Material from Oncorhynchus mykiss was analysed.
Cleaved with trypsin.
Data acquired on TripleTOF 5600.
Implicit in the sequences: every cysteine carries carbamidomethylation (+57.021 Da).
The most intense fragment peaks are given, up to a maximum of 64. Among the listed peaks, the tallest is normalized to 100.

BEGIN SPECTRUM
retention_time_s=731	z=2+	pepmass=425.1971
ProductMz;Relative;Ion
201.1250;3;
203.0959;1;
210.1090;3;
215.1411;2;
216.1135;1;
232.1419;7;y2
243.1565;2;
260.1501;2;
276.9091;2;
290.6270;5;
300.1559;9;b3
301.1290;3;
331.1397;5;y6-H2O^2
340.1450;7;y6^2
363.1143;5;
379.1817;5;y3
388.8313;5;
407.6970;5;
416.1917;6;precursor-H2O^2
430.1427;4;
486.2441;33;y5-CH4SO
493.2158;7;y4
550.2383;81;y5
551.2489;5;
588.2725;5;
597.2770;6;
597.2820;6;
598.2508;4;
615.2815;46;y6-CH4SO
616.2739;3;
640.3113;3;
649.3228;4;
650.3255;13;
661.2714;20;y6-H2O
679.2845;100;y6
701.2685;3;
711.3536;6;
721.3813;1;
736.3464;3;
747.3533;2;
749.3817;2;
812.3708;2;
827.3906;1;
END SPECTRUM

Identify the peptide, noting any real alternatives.
GLEGNM[Oxidation]GR
Confidence in the match: very high, 99%

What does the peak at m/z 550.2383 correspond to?
m/z 550.2383 is assigned as y5, that is, the last 5 residues (GNMGR), charge 1+.

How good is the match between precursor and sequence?
Computed m/z 425.1978, giving -1.7 ppm error.

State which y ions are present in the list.
y2, y3, y4, y5 and y6.